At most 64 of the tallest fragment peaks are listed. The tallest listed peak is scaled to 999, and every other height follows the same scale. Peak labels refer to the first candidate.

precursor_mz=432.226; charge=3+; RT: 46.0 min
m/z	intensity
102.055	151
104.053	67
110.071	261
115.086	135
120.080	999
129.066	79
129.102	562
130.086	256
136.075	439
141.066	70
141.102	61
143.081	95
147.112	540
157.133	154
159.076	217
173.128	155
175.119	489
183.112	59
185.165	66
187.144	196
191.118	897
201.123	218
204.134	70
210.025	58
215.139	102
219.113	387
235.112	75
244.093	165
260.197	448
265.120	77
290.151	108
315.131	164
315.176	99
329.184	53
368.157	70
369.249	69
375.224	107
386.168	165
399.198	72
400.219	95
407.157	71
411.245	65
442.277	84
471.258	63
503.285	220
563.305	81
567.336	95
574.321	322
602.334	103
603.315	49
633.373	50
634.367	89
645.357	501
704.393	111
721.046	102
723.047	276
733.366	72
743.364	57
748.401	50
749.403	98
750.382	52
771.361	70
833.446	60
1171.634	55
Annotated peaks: 147.112 = y1, 260.197 = y2, 215.139 = b2, 743.364 = b6, 129.102 = y1-H2O, 130.086 = y1-NH3, 187.144 = a2, 102.055 = imm E, 136.075 = imm Y
Candidate sequences:
#1 TLREENEYLK, probability 90%
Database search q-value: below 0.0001
Neutral mass: 1293.656 Da
Residues the ladder does not order: T1-L2, R3-N6, E7-Y8
Apparently also in the isolation window: AFAAGADIK/2 at m/z 432.23, with 219.113 = b2, 290.151 = b3, 375.224 = y3, 503.285 = y5, 574.321 = y6, 645.357 = y7

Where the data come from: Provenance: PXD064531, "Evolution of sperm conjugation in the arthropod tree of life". Conditions of this sample: organism: Cuerna striata; material: spermatostyles (pooled from several males); extract: SDS-PAGE gel slice, in-gel tryptic digest; fraction: gel slice 2. Proteins were cut into peptides with trypsin. Instrument used: Orbitrap Fusion Lumos.